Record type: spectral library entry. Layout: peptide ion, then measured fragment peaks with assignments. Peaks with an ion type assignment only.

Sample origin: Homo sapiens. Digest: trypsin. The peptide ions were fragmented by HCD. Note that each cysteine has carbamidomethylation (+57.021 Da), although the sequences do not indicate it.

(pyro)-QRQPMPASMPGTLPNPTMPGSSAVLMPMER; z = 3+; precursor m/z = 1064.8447
	410.205   0.04 (int PNPT)
	532.254   0.31 (y4)
	624.292   0.17 (b5)
	637.815   0.09 (y12^2)
	663.292   0.16 (y5)
	776.385   0.15 (y6)
	792.387   0.04 (b7)
	875.449   0.10 (y7)
	879.416   0.04 (b8)
	899.430   0.04 (y17-NH3^2)
	946.489   0.09 (y8)
	982.460   0.09 (a9)
	1010.454   0.41 (b9)
	1033.526   0.08 (y9)
	1247.560   0.04 (b12-H2O)
	1265.564   0.04 (b12)
	1274.622   1.00 (y12)
	1378.662   0.57 (b13)
	1405.661   0.07 (y13)
	1589.748   0.21 (b15)
	1603.746   0.07 (y15)
	1604.752   0.12 (y15 M+1)
	1814.854   0.12 (y17)
	1815.847   0.16 (y17 M+1)
	1890.909   0.06 (a18)
	1918.875   0.12 (b18)
Confidence in the match: secure, 99%

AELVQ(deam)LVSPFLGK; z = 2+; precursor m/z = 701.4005
	185.165   0.25 (int LV-CO)
	201.087   0.70 (b2)
	201.124   0.11 (int VQ(deam)-CO)
	204.134   0.12 (y2)
	213.160   0.13 (int LV)
	215.139   0.20 (int EL-CO)
	229.119   0.10 (int VQ(deam))
	243.134   0.36 (int EL)
	245.129   0.09 (int PF)
	314.171   0.76 (b3)
	317.218   0.14 (y3)
	342.203   0.15 (int ELV)
	385.246   0.14 (a4)
	413.242   0.16 (b4)
	542.283   0.15 (b5)
	561.340   0.62 (y5)
	648.372   0.77 (y6)
	655.362   0.12 (b6)
	747.440   0.57 (y7)
	860.525   0.50 (y8)
	971.551   0.11 (y9-H2O)
	989.566   1.00 (y9)
	1088.632   0.41 (y10)
Confidence in the match: secure, 99%

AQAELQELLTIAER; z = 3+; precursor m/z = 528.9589
	183.076   0.08 (b2-NH3)
	187.144   0.09 (int LT-CO)
	200.103   0.16 (b2)
	201.087   0.09 (int AE)
	215.139   0.07 (int LT)
	242.150   0.08 (int LQ)
	271.140   0.06 (b3)
	304.161   0.06 (y2)
	314.171   0.05 (int AEL)
	358.172   0.05 (y3-NH3)
	371.193   0.10 (int ELQ)
	375.198   0.31 (y3)
	400.181   0.10 (b4)
	442.230   0.06 (int QAEL)
	488.283   0.34 (y4)
	513.268   0.09 (b5)
	589.330   1.00 (y5)
	641.325   0.10 (b6)
	684.410   0.09 (y6-H2O)
	702.413   0.64 (y6)
	753.337   0.07 (b7-NH3)
	770.367   0.27 (b7)
	797.484   0.05 (y7-H2O)
	815.499   0.14 (y7)
	883.452   0.12 (b8)
	926.526   0.09 (y8-H2O)
	944.543   0.11 (y8)
Confidence in the match: secure, 99%